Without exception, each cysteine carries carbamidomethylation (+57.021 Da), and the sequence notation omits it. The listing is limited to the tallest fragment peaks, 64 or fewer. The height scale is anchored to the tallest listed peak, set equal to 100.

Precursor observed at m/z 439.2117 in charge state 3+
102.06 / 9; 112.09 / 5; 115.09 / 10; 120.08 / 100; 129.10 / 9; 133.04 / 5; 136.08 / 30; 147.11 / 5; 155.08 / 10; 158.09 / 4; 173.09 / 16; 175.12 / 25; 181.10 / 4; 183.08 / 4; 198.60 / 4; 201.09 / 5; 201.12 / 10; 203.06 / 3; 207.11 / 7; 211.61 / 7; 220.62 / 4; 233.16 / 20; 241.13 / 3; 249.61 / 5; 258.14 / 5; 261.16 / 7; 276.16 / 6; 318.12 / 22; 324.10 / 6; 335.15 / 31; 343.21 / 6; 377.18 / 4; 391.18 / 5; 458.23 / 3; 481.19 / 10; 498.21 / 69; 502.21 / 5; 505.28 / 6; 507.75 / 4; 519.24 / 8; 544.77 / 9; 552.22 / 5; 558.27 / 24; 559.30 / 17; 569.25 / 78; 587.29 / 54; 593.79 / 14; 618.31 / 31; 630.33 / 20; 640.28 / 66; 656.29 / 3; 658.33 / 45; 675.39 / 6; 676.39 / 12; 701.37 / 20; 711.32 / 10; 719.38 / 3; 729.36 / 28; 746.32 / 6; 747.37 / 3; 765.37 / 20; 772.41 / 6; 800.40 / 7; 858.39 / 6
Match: EATRFAAAYCR, 0.99
Modifications: only the fixed ones
Chemical formula: C56H86N18O17S
Calculated mass: 1314.6139 Da
Mass error: -0.5 ppm
Matched intensity: 70%
Cleavages seen: 10 of 10
Protein match: Pyruvate dehydrogenase E1 component subunit alpha, somatic form, mitochondrial (PDHA1, P08559)
Order not shown by the fragments: none
Fragment ions:
- 175.12: y1 +R
- 335.15: y2 +C
- 498.21: y3 +Y
- 249.61: y3^2+
- 569.25: y4 +A
- 640.28: y5 +A
- 711.32: y6 +A
- 858.39: y7 +F
- 507.75: y8^2+ +R
- 558.27: y9^2+ +T
- 593.79: y10^2+ +A
- 201.09: b2 +EA
- 458.23: b4 +TR
- 747.37: b7 +FAA
- 158.09: y1-NH3
- 318.12: y2-NH3
- 481.19: y3-NH3
- 552.22: y4-NH3
- 183.08: b2-H2O
- 220.62: b4-H2O^2+
- 587.29: b5-H2O
- 658.33: b6-H2O
- 729.36: b7-H2O
- 800.40: b8-H2O
- 102.06: a1
- 173.09: a2
- 719.38: a7
- 324.10: internal YC
- 112.09: imm(R-NH3)
- 120.08: imm(F)
- 133.04: imm(C(cam))
- 136.08: imm(Y)

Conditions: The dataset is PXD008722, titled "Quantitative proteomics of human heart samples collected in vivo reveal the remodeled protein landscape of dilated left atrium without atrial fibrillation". The analysed material came from Homo sapiens. The sample: material: right atrium biopsy; clinical group: mitral valve regurgitation; fraction: 11. Proteins were proteolysed with trypsin. Note that the data were acquired on Q Exactive with HCD fragmentation.